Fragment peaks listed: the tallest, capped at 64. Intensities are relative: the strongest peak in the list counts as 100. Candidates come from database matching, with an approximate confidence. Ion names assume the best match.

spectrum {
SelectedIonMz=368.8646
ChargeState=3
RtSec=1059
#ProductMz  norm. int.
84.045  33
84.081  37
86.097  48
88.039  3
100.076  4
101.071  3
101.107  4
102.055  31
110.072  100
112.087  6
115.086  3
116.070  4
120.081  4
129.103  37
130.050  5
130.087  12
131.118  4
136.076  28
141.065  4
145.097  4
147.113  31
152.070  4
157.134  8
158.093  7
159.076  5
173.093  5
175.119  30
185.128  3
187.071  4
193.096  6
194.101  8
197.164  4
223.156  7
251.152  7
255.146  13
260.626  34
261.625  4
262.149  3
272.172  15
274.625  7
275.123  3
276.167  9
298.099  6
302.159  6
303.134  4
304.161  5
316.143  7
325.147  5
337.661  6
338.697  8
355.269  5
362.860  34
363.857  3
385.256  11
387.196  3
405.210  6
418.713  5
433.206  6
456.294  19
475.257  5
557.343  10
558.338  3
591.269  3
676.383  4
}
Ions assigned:
- y1 +R, 175.119
- y2 +P, 272.172
- y3 +L, 385.256
- y4 +A, 456.294
- y5 +T, 557.343
- b2 +HL, 251.152
- b4 2+ +C(cam)H, 274.625
- b5 2+ +T, 325.147
- y1-NH3, 158.093
- y2-NH3, 255.146
- y6-H2O, 676.383
- y6-H2O 2+, 338.697
- y7-H2O 2+, 418.713
- y8-H2O 2+, 475.257
- b5-H2O 2+, 316.143
- a2, 223.156
- parent-H2O 3+, 362.860
- int TA-CO, 145.097
- int AL-CO, 157.134
- int TA, 173.093
- int AL, 185.128
- int C(cam)H, 298.099
- L/I immonium, 86.097
- H immonium, 110.072
- R-NH3 immonium, 112.087
Proposed sequence: HLC(cam)HTALPR
P(correct): 99%
Share of listed intensity explained: 49%; Backbone bonds with an ion: 6 of 8; Source protein: Actin-binding protein WASF1 (Wasf1, Q8R5H6); Position in protein: 12-20; Organism: Mus musculus

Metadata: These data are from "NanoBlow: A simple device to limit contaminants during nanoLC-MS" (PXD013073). The origin of the sample is Mus musculus. The sample: material: brain tryptic digest; dose: 100 ng peptide injected. Proteolysis: trypsin. These are HCD spectra acquired on Q Exactive.